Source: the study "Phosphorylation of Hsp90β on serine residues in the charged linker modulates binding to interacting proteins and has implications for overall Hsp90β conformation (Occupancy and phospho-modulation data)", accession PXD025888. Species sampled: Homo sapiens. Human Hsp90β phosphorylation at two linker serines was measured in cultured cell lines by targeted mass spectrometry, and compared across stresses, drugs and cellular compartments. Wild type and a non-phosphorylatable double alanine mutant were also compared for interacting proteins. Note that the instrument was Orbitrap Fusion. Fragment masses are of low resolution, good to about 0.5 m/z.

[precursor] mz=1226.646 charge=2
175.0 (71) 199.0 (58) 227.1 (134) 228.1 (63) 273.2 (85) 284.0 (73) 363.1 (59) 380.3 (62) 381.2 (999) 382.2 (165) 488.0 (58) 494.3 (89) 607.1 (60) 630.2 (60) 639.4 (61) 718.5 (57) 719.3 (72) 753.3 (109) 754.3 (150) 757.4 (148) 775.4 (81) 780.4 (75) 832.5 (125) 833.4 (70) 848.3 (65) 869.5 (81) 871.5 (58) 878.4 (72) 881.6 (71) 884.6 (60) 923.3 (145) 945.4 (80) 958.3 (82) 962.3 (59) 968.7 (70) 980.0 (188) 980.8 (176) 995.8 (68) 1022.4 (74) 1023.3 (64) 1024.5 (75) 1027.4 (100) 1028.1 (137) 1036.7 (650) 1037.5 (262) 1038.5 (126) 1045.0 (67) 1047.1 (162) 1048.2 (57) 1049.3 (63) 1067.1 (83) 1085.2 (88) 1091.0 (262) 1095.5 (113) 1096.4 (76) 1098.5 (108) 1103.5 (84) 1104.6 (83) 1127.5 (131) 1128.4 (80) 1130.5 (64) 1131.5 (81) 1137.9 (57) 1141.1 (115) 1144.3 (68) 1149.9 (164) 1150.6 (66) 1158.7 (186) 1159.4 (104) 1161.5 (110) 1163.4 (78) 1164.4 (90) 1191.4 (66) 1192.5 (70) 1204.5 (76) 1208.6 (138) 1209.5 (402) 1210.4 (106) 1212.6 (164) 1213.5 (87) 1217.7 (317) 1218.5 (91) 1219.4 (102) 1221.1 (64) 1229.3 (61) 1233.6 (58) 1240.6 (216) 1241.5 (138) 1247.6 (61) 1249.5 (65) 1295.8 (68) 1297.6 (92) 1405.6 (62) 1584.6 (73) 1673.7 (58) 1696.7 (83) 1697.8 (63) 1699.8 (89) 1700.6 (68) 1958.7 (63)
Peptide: K[Label:13C(6)15N(2)]K[Label:13C(6)15N(2)]K[Label:13C(6)15N(2)]DDDDEEIGGPK[Label:13C(6)15N(2)]EELIPEK[Label:13C(6)15N(2)]
ID confidence: almost certain, 99%
Chemical formula: C73[13C]30H170N16[15N]10O40
Calculated monoisotopic mass: 2451.2778 Da
Share of listed intensity explained: 41%
From protein: N-alpha-acetyltransferase 15, NatA auxiliary subunit (NAA15, Q9BXJ9)
Location: 626-646
Precursor neutral mass: 2451.277 Da
Order taken from the database: P13-L17, E20-K21
Interpreted peaks: y3 381.2, b18^2+ 1036.7, p-H2O^2+ 1217.7, y19^2+ 1091.0, b10 1240.6, b17^2+ 980.0, y20^2+ 1158.7, y3 isotope 382.2, y11 or a10 1212.6, b6 754.3, b10 isotope 1241.5, b9 1127.5, y9 1098.5, b11 1297.6, b15-NH3 1699.8, y4 494.3, b19^2+ 1085.2, b2 273.2, b7 869.5, b9 isotope 1128.4, y18^2+ 1022.4, y6-NH3 719.3, b15-NH3 isotope 1700.6, b5 639.4, y3-H2O 363.1, y6-H2O 718.5